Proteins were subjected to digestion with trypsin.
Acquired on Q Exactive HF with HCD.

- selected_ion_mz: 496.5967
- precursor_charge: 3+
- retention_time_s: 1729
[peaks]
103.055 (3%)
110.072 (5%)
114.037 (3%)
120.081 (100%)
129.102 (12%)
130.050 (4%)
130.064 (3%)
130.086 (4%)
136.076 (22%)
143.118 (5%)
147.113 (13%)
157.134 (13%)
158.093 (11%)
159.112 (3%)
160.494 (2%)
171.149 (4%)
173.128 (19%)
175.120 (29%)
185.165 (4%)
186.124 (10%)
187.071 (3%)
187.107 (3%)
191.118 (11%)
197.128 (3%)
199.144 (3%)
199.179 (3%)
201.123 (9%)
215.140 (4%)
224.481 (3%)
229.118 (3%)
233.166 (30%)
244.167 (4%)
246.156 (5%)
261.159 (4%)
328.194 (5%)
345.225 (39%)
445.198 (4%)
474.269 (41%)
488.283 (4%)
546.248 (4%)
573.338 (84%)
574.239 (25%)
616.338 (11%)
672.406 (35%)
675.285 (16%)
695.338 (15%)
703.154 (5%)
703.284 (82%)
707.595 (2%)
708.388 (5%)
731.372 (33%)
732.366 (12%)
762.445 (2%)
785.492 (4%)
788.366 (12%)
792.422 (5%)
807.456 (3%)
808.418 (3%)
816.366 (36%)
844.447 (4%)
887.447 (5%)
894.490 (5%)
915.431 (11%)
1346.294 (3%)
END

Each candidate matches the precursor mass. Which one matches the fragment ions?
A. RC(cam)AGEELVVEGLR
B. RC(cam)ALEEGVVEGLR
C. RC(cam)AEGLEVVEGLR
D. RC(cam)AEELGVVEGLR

The answer is A, RC(cam)AGEELVVEGLR.

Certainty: 0.99
Peak assignments: 158.093: y1-17; 171.149: int(VV-28); 175.120: y1; 187.071: int(GE); 199.144: int(VV); 201.123: int(VE-28); 229.118: int(VE); 328.194: y3-17; 345.225: y3; 445.198: b4; 474.269: y4; 546.248: a5; 573.338: y5; 574.239: b5; 672.406: y6; 675.285: a6; 703.284: b6; 785.492: y7; 816.366: b7; 887.447: a8; 915.431: b8